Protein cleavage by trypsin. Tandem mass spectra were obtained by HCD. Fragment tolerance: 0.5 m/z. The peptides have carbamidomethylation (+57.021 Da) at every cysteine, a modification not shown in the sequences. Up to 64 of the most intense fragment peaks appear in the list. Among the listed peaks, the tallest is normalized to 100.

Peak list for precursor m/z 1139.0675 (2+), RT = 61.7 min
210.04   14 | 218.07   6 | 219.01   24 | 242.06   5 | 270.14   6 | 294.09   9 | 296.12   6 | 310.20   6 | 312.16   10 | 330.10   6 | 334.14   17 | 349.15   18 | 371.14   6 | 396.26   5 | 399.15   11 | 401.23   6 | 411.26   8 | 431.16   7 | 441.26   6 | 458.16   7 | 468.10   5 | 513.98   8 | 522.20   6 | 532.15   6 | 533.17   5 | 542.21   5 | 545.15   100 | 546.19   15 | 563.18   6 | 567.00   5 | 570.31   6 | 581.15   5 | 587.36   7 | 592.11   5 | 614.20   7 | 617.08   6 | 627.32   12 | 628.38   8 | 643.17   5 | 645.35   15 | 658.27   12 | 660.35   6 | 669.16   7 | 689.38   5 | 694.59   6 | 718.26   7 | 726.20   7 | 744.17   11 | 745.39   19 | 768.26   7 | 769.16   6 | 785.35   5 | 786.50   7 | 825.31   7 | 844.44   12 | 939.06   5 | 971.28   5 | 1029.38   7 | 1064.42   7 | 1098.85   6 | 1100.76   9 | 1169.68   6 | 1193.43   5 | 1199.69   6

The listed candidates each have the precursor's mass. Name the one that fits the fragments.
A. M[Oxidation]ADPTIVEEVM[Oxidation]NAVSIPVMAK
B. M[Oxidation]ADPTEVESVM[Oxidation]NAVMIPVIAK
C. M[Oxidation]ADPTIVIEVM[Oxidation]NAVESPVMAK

(A)
b and y ions with a match: 13 for A, 6 for B and 9 for C.

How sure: almost certain, 99%
Annotated peaks: y2 218.07, b2 219.01, b3 334.14, y3 349.15, b5 532.15, y5 545.15, y5 M+1 546.19, b6-H2O 627.32, b6 645.35, y6 658.27, b7-H2O 726.20, b7 744.17, y7 745.39, y8 844.44